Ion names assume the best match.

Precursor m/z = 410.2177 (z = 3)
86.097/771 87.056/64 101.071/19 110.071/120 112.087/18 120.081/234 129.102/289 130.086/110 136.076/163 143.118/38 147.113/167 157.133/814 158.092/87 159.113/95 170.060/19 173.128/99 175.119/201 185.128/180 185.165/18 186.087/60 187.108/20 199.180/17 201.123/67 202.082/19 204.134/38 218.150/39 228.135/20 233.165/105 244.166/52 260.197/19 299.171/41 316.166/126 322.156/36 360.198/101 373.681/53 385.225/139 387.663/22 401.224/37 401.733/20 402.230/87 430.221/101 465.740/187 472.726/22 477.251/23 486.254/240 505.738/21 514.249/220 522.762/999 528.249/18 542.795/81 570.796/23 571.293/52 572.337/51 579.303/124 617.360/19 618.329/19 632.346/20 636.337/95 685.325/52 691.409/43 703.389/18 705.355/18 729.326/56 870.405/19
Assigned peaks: 175.12 = y1 | 360.20 = y3 | 316.17 = y5^2+ | 373.68 = y6^2+ | 430.22 = y7^2+ | 465.74 = y8^2+ | 522.76 = y9^2+ | 579.30 = y10^2+ | 185.13 = b2 | 299.17 = b3 | 158.09 = y1-NH3 | 729.33 = y6-NH3 | 514.25 = y9-NH3^2+ | 570.80 = y10-NH3^2+ | 157.13 = a2 | 186.09 = internal-NA | 228.14 = internal-LN | 86.10 = immonium L/I | 87.06 = immonium N | 112.09 = immonium R-NH3
Match: ALNAIDRDANR
Confidence in the match: confident, 99%
Close rivals: -
Calculated monoisotopic mass: 1227.6320 Da
Precursor error: -0.6 ppm
Matched intensity: 59%
Bond coverage: 8 of 10
Neutral mass: 1227.631 Da

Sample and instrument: Proteolysis was carried out with trypsin.